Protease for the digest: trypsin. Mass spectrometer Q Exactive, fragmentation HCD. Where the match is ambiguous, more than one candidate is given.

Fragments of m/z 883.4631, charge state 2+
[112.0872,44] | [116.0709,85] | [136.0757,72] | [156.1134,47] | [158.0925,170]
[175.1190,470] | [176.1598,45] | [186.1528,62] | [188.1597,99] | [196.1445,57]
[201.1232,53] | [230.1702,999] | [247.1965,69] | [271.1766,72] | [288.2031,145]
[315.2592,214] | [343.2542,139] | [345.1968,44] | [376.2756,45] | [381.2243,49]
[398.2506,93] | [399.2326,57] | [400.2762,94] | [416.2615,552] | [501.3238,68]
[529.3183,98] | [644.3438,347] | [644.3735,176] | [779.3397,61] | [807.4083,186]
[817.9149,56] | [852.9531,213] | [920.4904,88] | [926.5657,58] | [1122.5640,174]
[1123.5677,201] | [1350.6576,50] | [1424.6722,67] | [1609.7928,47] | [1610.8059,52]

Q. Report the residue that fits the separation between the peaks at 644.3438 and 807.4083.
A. The match is tyrosine (Y): gap 163.0645, residue mass 163.0633.

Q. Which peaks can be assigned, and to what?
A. {"175.1190": "y1+ +R", "288.2031": "y2+ +L", "416.2615": "y3+ +Q", "644.3735": "y5+ +LD", "343.2542": "b1+ +(tmt)-I", "400.2762": "b2+ +G", "529.3183": "b3+ +E", "644.3438": "b4+ +D", "807.4083": "b5+ +Y", "920.4904": "b6+ +I", "1350.6576": "b10+", "158.0925": "y1-NH3+", "271.1766": "y2-NH3+", "398.2506": "y3-H2O+", "399.2326": "y3-NH3+", "315.2592": "a1+", "501.3238": "a3+", "201.1232": "int IS", "112.0872": "Imm-R-NH3", "136.0757": "Imm-Y", "230.1702": "whole tag"}

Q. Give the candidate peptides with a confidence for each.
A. (tmt)-IGEDYISDLDQLR
Estimated confidence: very high

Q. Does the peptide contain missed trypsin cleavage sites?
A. Count: 0.